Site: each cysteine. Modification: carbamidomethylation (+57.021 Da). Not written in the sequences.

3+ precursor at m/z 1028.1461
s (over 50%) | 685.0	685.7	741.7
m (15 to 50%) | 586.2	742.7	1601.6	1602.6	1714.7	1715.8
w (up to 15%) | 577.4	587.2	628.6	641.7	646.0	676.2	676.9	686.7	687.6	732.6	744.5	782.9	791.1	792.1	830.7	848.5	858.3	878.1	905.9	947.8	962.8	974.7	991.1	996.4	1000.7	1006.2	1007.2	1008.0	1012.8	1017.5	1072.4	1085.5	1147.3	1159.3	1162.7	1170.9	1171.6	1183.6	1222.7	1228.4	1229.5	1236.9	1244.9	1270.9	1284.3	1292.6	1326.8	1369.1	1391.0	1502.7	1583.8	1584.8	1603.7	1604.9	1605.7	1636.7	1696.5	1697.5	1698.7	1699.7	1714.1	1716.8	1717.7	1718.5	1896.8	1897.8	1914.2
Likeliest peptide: unidentified
Measured neutral mass: 3081.416 Da

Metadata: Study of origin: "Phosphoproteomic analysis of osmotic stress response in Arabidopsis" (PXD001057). The sample originates from Arabidopsis thaliana. Experimental condition: strain: Columbia-0; genotype: wild type; time: 10 d growth, 5 min treatment; medium: modified Murashige and Skoog liquid medium with 1% sucrose; extract: soluble fraction, phosphopeptides enriched by TiO2; fraction: SCX fraction 6. Analysis was carried out on LTQ Orbitrap. Fragment tolerance: 0.5 m/z.